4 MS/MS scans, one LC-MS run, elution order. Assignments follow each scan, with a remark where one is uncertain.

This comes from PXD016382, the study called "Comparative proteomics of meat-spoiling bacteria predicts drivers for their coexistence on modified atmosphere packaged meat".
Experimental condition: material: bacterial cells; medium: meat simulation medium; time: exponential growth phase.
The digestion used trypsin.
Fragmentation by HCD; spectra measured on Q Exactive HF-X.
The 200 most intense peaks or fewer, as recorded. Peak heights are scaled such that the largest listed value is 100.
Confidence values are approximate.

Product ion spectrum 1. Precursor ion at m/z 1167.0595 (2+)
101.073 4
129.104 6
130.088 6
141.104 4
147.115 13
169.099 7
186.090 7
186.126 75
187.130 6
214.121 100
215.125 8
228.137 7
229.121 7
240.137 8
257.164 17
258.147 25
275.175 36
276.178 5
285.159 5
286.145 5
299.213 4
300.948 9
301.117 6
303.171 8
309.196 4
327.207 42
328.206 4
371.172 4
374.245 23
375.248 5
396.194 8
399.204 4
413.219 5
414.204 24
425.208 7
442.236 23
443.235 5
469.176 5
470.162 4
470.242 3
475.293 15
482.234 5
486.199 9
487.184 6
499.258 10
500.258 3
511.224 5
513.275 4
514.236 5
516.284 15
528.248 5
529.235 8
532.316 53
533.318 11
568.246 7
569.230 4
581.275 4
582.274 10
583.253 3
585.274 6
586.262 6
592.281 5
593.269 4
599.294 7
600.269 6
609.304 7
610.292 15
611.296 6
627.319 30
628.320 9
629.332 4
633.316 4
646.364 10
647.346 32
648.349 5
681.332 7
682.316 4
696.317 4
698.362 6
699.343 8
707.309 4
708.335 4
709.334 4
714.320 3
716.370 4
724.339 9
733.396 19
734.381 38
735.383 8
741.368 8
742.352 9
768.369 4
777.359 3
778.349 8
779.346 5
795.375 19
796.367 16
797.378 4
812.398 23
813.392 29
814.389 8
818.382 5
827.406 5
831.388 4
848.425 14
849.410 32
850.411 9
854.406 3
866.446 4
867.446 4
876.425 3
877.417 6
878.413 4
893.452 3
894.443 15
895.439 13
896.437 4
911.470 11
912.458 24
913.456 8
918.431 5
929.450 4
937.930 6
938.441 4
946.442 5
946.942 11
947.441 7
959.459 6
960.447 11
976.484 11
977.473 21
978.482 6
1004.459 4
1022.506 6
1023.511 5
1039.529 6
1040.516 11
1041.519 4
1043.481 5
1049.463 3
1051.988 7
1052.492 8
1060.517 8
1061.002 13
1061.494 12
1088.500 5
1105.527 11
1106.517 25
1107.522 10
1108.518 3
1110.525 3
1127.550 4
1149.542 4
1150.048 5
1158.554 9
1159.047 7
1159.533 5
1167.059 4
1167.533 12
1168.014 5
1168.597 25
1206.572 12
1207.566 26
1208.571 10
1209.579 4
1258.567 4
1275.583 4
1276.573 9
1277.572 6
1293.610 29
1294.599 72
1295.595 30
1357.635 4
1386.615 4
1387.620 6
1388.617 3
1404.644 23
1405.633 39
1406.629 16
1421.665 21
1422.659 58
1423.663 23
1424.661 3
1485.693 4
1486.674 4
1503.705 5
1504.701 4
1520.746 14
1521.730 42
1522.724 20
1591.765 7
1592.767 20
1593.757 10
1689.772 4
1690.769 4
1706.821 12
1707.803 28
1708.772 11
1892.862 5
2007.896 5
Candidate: NVLDGQNAVQSTEQDSN(deam)GTVQK, 95%
Peak annotations:
101.073  imm. Q
129.104  y(1)-H2O
130.088  y(1)-NH3
147.115  y(1)
186.090  internal GQ
186.126  a(2)
187.130  a(2) M+1
214.121  b(2)
215.125  b(2) M+1
228.137  internal VQ
229.121  internal LD
257.164  y(2)-H2O
258.147  y(2)-NH3
275.175  y(2)
276.178  y(2) M+1
285.159  internal NAV
286.145  internal LDG
299.213  a(3)
301.117  internal DGQ
309.196  b(3)-H2O
327.207  b(3)
371.172  internal GQNA
374.245  y(3)
375.248  y(3) M+1
413.219  internal QNAV
414.204  internal LDGQ
425.208  b(4)-NH3
442.236  b(4)
443.235  b(4) M+1
475.293  y(4)
482.234  b(5)-NH3
499.258  b(5)
500.258  b(5) M+1
532.316  y(5)
533.318  y(5) M+1
609.304  b(6)-H2O
610.292  b(6)-NH3
611.296  b(6)-NH3 M+1
627.319  b(6)
628.320  b(6) M+1
629.332  y(6)-H2O
647.346  y(6)
648.349  y(6) M+1
716.370  y(7)-H2O
724.339  b(7)-NH3
734.381  y(7)
735.383  y(7) M+1
741.368  b(7)
795.375  b(8)-NH3
812.398  b(8)
831.388  y(8)-H2O
849.410  y(8)
850.411  y(8) M+1
893.452  b(9)-H2O
894.443  b(9)-NH3
895.439  b(9)-NH3 M+1
896.437  b(9)-NH3 M+2
911.470  b(9)
937.930  y(18)-NH3++
946.442  y(18)++
959.459  y(9)-H2O
960.447  y(9)-NH3
977.473  y(9)
978.482  y(9) M+1
1022.506  b(10)-NH3
1023.511  b(10)-NH3 M+1
1039.529  b(10)
1051.988  y(20)-NH3++
1052.492  y(20)-NH3++ M+1
1060.517  y(20)++
1088.500  y(10)-H2O
1106.517  y(10)
1107.522  y(10) M+1
1108.518  y(10) M+2
1158.554  precursor-NH3++
1159.047  precursor-NH3++ M+1
1167.059  precursor++
1207.566  y(11)
1208.571  y(11) M+1
1209.579  y(11) M+2
1276.573  y(12)-H2O
1277.572  y(12)-H2O M+1
1294.599  y(12)
1295.595  y(12) M+1
1404.644  y(13)-H2O
1405.633  y(13)-NH3
1406.629  y(13)-NH3 M+1
1422.659  y(13)
1423.663  y(13) M+1
1424.661  y(13) M+2
1503.705  y(14)-H2O
1504.701  y(14)-H2O M+1
1521.730  y(14)
1522.724  y(14) M+1
1592.767  y(15)
1593.757  y(15) M+1
1689.772  y(16)-NH3
1690.769  y(16)-NH3 M+1
1706.821  y(16)

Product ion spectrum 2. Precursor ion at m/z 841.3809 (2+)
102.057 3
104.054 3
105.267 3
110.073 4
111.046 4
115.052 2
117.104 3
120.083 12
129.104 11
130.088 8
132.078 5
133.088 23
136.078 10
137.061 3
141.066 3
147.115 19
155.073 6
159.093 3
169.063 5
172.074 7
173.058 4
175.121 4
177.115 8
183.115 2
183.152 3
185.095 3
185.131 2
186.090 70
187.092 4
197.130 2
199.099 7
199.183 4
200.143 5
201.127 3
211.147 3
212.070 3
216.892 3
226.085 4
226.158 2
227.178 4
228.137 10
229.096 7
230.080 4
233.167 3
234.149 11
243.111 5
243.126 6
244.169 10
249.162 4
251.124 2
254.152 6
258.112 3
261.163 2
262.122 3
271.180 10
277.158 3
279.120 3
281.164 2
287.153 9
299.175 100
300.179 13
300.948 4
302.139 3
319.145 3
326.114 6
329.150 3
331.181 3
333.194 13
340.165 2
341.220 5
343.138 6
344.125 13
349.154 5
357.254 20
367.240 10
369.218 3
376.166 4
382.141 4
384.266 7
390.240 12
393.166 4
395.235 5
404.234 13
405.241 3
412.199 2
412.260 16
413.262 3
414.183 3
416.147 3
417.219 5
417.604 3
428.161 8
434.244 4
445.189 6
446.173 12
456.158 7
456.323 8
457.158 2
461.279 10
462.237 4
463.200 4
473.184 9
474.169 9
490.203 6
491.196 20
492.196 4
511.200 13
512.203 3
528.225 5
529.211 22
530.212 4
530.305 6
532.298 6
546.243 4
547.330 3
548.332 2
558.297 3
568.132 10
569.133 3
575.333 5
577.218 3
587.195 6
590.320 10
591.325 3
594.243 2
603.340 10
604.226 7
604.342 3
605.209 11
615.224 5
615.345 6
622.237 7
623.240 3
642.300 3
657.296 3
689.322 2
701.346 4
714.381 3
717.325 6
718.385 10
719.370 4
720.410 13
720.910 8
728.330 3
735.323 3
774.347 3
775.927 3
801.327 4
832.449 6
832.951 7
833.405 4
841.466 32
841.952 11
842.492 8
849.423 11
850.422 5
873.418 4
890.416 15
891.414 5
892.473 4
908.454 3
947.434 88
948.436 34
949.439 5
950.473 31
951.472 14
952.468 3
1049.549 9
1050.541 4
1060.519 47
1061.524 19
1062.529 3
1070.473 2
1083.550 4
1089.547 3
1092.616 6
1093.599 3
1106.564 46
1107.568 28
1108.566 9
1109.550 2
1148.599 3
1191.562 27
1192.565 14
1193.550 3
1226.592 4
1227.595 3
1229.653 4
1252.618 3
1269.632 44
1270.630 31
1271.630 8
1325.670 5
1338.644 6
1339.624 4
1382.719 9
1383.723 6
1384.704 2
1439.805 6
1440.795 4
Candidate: N(deam)GGNFMIGGDDAQAWK, 60%; or NGGN(deam)FMIGGDDAQAWK, 35%
Positional isomers that this scan does not fully resolve.
Peak annotations, assuming the first:
104.054  imm. M
120.083  imm. F
129.104  y(1)-H2O
130.088  y(1)-NH3
147.115  y(1)
159.093  imm. W
173.058  b(2)
212.070  b(3)-H2O
228.137  internal IGG
229.096  internal GGN
230.080  b(3)
319.145  internal GNF
326.114  b(4)-H2O
333.194  y(2)
344.125  b(4)
376.166  internal GGNF
393.166  internal NFM
404.234  y(3)
405.241  y(3) M+1
463.200  a(5)
473.184  b(5)-H2O
474.169  b(5)-NH3
491.196  b(5)
492.196  b(5) M+1
532.298  y(4)
594.243  a(6)
604.226  b(6)-H2O
605.209  b(6)-NH3
622.237  b(6)
623.240  b(6) M+1
735.323  b(7)
890.416  y(8)
891.414  y(8) M+1
947.434  y(9)
948.436  y(9) M+1
949.439  y(9) M+2
1060.519  y(10)
1061.524  y(10) M+1
1062.529  y(10) M+2
1191.562  y(11)
1192.565  y(11) M+1
1338.644  y(12)

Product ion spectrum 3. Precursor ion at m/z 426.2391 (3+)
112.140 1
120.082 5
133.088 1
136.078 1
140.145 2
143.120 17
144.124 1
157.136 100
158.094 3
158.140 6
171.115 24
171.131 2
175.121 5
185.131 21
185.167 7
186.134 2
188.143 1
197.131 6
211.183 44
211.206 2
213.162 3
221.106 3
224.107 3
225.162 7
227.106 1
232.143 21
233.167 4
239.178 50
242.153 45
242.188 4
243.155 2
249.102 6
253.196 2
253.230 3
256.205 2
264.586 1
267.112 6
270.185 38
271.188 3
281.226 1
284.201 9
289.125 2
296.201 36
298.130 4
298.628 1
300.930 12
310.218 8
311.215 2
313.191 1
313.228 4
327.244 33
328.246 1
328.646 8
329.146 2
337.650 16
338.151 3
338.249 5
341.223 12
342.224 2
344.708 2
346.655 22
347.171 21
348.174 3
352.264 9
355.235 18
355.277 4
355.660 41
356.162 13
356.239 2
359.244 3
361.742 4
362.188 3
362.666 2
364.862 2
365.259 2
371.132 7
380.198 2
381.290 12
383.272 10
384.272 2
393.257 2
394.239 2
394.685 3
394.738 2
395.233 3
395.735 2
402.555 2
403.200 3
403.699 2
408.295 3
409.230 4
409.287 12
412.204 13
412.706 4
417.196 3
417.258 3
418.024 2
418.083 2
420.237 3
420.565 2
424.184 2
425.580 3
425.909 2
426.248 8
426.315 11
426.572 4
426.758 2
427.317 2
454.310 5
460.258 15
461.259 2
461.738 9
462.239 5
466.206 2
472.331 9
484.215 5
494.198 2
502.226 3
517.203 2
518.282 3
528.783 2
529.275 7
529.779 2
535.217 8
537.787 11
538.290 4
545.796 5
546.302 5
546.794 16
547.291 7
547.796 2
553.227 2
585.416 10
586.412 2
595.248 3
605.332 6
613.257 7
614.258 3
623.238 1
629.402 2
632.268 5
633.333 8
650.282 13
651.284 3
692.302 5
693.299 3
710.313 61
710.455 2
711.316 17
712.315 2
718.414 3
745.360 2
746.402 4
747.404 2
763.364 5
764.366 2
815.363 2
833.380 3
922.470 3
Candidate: AIGLVIPELDGR with an aluminium ion in place of three protons (+23.958 Da); the site is not settled, 90%
Peak annotations:
143.120  internal IG-CO
144.124  internal IG-CO M+1
157.136  a(2)
158.094  y(1)-NH3
158.140  a(2) M+1
171.115  internal IG
175.121  y(1)
185.131  b(2)
185.167  internal LV-CO
186.134  b(2) M+1
213.162  internal LV
232.143  y(2)
242.153  b(3)
243.155  b(3) M+1
270.185  internal GLV
271.188  internal GLV M+1
284.201  internal IGL
298.130  y(5)-H2O++
298.628  y(5)-H2O++ M+1
310.218  internal VIP
327.244  a(4)
328.246  a(4) M+1
346.655  y(6)-H2O++
347.171  y(3)
348.174  y(3) M+1
355.235  b(4)
355.660  y(6)++
356.162  y(6)++ M+1
364.862  y(10)+++
383.272  internal IGLV
384.272  internal IGLV M+1
403.200  y(7)-H2O++
403.699  y(7)-H2O++ M+1
412.204  y(7)++
412.706  y(7)++ M+1
420.237  precursor-H2O+++
420.565  precursor-NH3+++
426.315  a(5)
427.317  a(5) M+1
454.310  b(5)
460.258  y(4)
461.259  y(4) M+1
461.738  y(8)++
462.239  y(8)++ M+1
518.282  y(9)++
537.787  y(10)-H2O++
538.290  y(10)-H2O++ M+1
546.794  y(10)++
547.291  y(10)++ M+1
547.796  y(10)++ M+2
595.248  y(5)-H2O
613.257  y(5)
614.258  y(5) M+1
692.302  y(6)-H2O
710.313  y(6)
711.316  y(6) M+1
712.315  y(6) M+2
922.470  y(8)

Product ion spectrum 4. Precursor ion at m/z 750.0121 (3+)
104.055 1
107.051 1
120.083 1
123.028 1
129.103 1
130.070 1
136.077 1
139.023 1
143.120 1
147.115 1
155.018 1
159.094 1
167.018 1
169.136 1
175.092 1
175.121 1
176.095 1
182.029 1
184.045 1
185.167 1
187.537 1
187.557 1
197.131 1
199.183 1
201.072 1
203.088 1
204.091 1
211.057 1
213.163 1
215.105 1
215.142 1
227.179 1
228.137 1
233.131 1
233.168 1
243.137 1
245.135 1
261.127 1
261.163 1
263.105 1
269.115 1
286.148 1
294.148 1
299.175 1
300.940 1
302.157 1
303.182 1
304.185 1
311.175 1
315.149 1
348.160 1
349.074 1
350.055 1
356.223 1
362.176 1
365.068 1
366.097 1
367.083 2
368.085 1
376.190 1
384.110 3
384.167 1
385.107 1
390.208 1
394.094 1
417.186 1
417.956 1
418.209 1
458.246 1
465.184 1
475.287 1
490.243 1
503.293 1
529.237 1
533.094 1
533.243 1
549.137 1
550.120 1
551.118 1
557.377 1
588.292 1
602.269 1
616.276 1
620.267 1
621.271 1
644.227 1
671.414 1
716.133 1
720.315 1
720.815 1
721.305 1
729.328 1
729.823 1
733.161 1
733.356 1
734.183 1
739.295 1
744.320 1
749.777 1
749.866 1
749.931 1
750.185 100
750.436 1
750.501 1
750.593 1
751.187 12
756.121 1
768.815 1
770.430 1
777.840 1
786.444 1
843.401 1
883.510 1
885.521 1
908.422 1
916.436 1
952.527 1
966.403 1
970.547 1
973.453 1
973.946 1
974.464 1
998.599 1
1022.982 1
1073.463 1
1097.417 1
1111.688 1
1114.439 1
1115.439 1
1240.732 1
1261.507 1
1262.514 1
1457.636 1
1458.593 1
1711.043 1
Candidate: MAVDFLNPVFNNELSDDQR + an aluminium ion in place of three protons (+23.958 Da) (site open), 90%
Peak annotations:
104.055  imm. M
120.083  imm. F
175.092  a(2)
175.121  y(1)
176.095  a(2) M+1
203.088  b(2)
204.091  b(2) M+1
302.157  b(3)
303.182  y(2)
304.185  y(2) M+1
311.175  internal NPV
362.176  internal VDF
376.190  internal DFL
417.186  b(4)
418.209  y(3)
458.246  internal NPVF
533.243  y(4)
620.267  y(5)
621.271  y(5) M+1
720.315  y(12)-H2O++
720.815  y(12)-NH3++
729.328  y(12)++
729.823  y(12)++ M+1
733.356  y(6)
777.840  y(13)-NH3++
916.436  y(15)++
1097.417  y(9)-NH3
1114.439  y(9)
1115.439  y(9) M+1
1261.507  y(10)
1262.514  y(10) M+1
1457.636  y(12)